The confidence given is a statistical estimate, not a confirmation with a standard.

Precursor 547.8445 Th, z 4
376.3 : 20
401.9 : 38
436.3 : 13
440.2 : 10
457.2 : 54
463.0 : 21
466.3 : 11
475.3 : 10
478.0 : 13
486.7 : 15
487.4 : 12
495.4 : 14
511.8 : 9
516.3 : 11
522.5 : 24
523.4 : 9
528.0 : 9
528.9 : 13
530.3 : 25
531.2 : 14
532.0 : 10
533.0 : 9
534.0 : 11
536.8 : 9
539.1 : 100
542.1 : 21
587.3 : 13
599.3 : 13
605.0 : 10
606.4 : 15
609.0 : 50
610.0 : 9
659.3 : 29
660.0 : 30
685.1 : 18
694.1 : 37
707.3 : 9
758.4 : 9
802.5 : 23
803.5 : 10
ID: [TMT6plex]-PFLNGLTGK[TMT6plex]PVMVK[TMT6plex] [almost certain, 99%]
Mods: a TMT 6/10/11-plex tag on the N-terminus, a TMT 6/10/11-plex tag on K9 and a TMT 6/10/11-plex tag on K14; Elemental formula: C94[13C]12H177N20[15N]3O23S; Monoisotopic mass: 2187.3422 Da; Bond coverage: 7 of 13; From protein: Small nuclear ribonucleoprotein F (SNRPF, P62306); Protein positions: 9-22; Observed mass: 2187.349 Da; Order not fixed by the main ion series: P1-L3, N4-G5, L6-T7, G8-K9, P10-V11
Annotated peaks: 376.3 [y1]; 475.3 [y2]; 606.4 [y3]; 802.5 [y5]; 401.9 [y5^2]; 609.0 [y7^2]; 587.3 [b3]; 758.4 [b5]; 694.1 [b9^2]; 457.2 [y2-18]; 803.5 [y5 isotope]

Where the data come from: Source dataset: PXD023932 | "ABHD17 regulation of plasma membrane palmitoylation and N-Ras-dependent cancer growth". Organism(s): Homo sapiens. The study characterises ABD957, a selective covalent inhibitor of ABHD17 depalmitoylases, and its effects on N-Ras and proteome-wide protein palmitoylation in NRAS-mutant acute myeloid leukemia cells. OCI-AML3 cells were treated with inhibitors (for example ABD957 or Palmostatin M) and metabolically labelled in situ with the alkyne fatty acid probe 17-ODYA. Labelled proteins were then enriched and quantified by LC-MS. Conditions of this sample: strain: OCI-AML3; material: cells. The digest was prepared with trypsin. Which fragmentation method? CID. Fragment masses are of low resolution, good to about 0.5 m/z.